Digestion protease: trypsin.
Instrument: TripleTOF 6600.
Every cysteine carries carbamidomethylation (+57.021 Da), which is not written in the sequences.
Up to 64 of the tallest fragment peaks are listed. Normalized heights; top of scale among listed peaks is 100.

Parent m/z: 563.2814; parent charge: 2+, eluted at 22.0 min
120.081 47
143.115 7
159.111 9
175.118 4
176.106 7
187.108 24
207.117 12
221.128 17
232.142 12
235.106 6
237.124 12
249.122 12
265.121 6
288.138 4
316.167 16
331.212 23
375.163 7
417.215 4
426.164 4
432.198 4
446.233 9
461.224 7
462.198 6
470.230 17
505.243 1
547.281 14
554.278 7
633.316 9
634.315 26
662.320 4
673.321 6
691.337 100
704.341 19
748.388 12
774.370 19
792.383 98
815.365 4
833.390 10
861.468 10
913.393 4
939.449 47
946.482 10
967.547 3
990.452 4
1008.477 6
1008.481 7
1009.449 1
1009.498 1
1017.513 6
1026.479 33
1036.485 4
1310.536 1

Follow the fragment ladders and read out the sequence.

The uncharged mass of the precursor at m/z 563.2814 (2+) is 1124.548 Da.

y ladder (C-terminus first), start = water + proton (19.018):
y1 175.118: +156.100 = R
y2 232.142: +57.024 = G
y3 331.212: +99.070 = V
y4 446.233: +115.021 = D
y5 547.281: +101.048 = T
y6 634.315: +87.034 = S
y7 691.337: +57.022 = G
y8 792.383: +101.046 = T
y9 939.449: +147.066 = F
y10 1026.479: +87.030 = S
From the final y ion to the whole peptide (MH+): 99.08 = V

Match = VSFTGSTDVGR, mass (calc.) = 1124.546 Da.

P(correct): 99%
Interpreted peaks: F immonium at 120.081, a2 at 159.111, y1 at 175.118, b2 at 187.108, internal FT-CO at 221.128, y2 at 232.142, internal SF at 235.106, internal FT at 249.122, b3-H2O at 316.167, y3 at 331.212, b4-H2O at 417.215, y4 at 446.233, y9-H2O^2 at 461.224, y9^2 at 470.230, y5 at 547.281, parent-H2O^2 at 554.278, y6 at 634.315, b7-H2O at 662.320, y7-H2O at 673.321, y7 at 691.337, y8-H2O at 774.370, y8 at 792.383, y9 at 939.449, y10-H2O at 1008.477, y10-NH3 at 1009.449, y10 at 1026.479